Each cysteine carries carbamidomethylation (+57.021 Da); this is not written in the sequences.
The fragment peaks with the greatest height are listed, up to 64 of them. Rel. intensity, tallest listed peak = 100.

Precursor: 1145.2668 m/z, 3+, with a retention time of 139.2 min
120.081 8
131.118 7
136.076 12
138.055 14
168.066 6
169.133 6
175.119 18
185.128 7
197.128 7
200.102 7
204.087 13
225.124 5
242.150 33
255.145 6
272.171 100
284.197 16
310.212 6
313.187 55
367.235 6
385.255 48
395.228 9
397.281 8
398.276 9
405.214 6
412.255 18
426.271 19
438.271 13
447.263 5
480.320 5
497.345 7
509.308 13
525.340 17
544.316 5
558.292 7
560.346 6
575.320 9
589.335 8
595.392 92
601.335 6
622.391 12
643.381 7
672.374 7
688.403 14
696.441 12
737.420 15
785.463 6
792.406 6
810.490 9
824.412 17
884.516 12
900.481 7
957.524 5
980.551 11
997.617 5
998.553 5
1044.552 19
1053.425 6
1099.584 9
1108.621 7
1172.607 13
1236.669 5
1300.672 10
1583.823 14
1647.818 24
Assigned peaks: Imm-F (120.081) | Imm-Y (136.076) | PV-28 internal (169.133) | y1 (175.119) | AL internal (185.128) | PV internal (197.128) | QA internal (200.102) | b2-17 (225.124) | b2 (242.150) | y2-17 (255.145) | y2 (272.171) | ALV internal (284.197) | PVL internal (310.212) | b3 (313.187) | y3 (385.255) | a4 (398.276) | QALV internal (412.255) | b4 (426.271) | PVLQ internal (438.271) | ALVY internal (447.263) | a5 (497.345) | PVLQA internal (509.308) | b5 (525.340) | y5 (595.392) | PVLQAL internal (622.391) | b6 (688.403) | y6 (696.441) | b7 (785.463) | y7 (810.490) | y14^2 (824.412) | b8 (884.516) | y8 (957.524) | y9-64 (980.551) | b9 (997.617) | y9 (1044.552) | y10 (1172.607) | y11-64 (1236.669) | y11 (1300.672) | y14-64 (1583.823) | y14 (1647.818)
Call: LQALVYPVLQALDFNTPSYQQSM(ox)NTPILPR 99%
Mods: oxidation on M23; Formula: C156H245N39O46S; Theoretical neutral mass: 3432.7752 Da; Share of listed intensity explained: 80%; Cleavages seen: 19 of 29; Neutral mass: 3432.779 Da

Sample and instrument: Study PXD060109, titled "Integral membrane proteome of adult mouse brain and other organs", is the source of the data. Sample: Mus musculus. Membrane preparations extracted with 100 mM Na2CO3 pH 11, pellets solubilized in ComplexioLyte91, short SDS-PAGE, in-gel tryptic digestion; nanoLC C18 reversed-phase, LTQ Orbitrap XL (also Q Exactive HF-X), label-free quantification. Proteins were subjected to digestion with trypsin.